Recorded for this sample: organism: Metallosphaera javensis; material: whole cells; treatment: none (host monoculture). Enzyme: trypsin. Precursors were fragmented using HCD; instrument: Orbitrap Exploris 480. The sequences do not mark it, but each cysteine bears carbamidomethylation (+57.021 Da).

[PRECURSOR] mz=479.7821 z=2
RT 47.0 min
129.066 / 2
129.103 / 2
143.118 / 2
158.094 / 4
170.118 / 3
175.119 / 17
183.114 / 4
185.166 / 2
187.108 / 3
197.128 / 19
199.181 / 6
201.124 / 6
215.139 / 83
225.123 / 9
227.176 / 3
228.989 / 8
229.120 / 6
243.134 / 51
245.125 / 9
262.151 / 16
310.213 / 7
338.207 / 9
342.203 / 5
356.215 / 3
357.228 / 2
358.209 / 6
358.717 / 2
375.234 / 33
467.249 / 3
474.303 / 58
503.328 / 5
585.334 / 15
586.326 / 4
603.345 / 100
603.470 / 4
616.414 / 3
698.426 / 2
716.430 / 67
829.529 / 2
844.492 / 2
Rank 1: ELIEVLSR
Chance of being right: 99%
Modified residues: none
Precursor mass error: +0.2 ppm
Cleavages seen: 6 of 7
Residues the ladder does not order: E1-L2
Ion assignments:
158.094 → y1-NH3
175.119 → y1
183.114 → internal LS-H2O
199.181 → internal LI-CO
201.124 → internal LS
215.139 → a2
225.123 → b2-H2O
227.176 → internal LI
229.120 → internal EV
243.134 → b2
245.125 → y2-NH3
262.151 → y2
338.207 → b3-H2O
342.203 → internal IEV
356.215 → b3
357.228 → y3-H2O
358.209 → y3-NH3
358.717 → y6^2+
375.234 → y3
467.249 → b4-H2O
474.303 → y4
585.334 → y5-H2O
603.345 → y5
698.426 → y6-H2O
716.430 → y6